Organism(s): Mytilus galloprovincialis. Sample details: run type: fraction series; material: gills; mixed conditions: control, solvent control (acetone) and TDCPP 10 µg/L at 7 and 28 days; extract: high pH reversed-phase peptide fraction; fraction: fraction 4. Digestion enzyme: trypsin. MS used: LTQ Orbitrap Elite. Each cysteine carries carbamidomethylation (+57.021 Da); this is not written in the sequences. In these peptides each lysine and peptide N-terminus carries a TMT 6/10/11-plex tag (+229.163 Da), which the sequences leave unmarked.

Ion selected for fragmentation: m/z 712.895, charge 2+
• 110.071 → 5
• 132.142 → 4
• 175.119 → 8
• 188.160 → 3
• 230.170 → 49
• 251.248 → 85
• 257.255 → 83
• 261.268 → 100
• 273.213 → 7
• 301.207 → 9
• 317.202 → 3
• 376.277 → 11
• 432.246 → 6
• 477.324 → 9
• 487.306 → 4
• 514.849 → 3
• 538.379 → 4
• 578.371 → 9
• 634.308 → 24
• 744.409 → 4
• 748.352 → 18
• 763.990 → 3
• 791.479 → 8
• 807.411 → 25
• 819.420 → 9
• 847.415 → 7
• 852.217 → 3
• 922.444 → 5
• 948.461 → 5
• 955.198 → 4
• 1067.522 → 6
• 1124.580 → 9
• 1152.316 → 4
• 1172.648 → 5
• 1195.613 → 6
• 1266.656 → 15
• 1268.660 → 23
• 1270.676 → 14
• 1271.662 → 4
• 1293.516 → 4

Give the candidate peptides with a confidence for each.
AMSDNVTTK, 99%

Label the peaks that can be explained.
230.170 = cleaved tag, 273.213 = a1+, 301.207 = b1+, 376.277 = y1+, 432.246 = b2+, 477.324 = y2+, 578.371 = y3+, 634.308 = b4+, 748.352 = b5+, 791.479 = y5+, 819.420 = a6+, 847.415 = b6+, 948.461 = b7+, 1124.580 = y8+